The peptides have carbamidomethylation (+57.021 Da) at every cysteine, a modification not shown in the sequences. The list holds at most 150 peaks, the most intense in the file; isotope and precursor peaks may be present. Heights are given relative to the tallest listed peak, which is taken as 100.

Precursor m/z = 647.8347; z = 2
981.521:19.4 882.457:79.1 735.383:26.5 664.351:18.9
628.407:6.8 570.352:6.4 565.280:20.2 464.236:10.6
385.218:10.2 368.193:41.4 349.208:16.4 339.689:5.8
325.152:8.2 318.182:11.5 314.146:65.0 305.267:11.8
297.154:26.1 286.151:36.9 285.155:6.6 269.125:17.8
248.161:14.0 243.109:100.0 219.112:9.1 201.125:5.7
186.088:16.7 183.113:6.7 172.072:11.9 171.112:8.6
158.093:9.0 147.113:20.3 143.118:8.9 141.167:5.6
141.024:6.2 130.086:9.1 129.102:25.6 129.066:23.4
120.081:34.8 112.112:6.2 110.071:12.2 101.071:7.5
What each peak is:
a2+ 101.071
imm(F) 120.081
b2+ 129.066
y1-H2O+ 129.102
y1-NH3+ 130.086
internal AV-CO 143.118
y1+ 147.113
internal NA-CO 158.093
internal AV 171.112
internal GN 172.072
internal VT-H2O 183.113
internal NA 186.088
internal VT 201.125
internal FA 219.112
b3+ 243.109
y2+ 248.161
internal NAV 285.155
a4+ 286.151
b4+ 314.146
internal AVF 318.182
y3+ 349.208
y7++ 368.193
y4+ 464.236
y5+ 565.280
y6+ 664.351
y7+ 735.383
y8+ 882.457
y9+ 981.521
Putative peptide: AGNAVFAVTDTTK (very high, 99%)
Modified residues: none; Molecular formula: C56H91N15O20; Monoisotopic mass: 1293.6565 Da; Precursor error: -1.3 ppm; Bonds covered: 11 of 12

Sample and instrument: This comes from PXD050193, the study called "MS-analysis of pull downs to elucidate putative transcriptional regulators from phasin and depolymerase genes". Species: Cupriavidus necator H16. Conditions of this sample: strain: Re2058/pCB113 (derived from H16); material: promoter pull-down eluate from crude protein extract; medium: mineral salts medium with canola oil and urea; treatment: promoter DNA pull-down. Protease for the digest: trypsin. The instrument was Q Exactive HF. The software merged each recognised isotope cluster into one peak at charge 1.